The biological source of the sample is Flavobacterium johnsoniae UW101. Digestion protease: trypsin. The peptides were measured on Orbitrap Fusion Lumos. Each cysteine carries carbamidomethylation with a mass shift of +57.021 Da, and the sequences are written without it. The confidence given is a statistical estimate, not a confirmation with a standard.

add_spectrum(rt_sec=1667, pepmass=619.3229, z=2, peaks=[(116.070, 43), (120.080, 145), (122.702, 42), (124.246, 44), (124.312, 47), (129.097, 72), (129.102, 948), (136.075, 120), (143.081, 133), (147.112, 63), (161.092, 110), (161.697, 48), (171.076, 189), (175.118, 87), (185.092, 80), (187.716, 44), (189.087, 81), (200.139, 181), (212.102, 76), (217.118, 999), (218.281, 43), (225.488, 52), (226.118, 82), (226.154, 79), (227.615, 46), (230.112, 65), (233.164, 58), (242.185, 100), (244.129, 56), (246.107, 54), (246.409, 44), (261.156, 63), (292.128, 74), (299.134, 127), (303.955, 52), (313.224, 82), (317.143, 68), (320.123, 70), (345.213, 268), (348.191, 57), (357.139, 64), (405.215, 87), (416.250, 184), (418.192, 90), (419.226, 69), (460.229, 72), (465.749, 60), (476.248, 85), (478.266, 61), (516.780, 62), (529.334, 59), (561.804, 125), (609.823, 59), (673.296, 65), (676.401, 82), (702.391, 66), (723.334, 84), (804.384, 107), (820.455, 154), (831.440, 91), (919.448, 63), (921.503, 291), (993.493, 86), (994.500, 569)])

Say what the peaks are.
217.118 -> y2, 345.213 -> y3, 416.250 -> y4, 529.334 -> y5, 676.401 -> y6, 820.455 -> y8, 921.503 -> y9, 189.087 -> b2, 317.143 -> b3, 418.192 -> b4, 171.076 -> b2-H2O, 299.134 -> b3-H2O, 804.384 -> b8-H2O, 161.092 -> a2, 246.107 -> TGS internal, 292.128 -> GSF internal, 313.224 -> IAK internal, 348.191 -> SFI internal, 405.215 -> GSFI internal, 419.226 -> SFIA internal, 120.080 -> imm. F

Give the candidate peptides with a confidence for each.
STQTGSFIAKPT - very high, 99%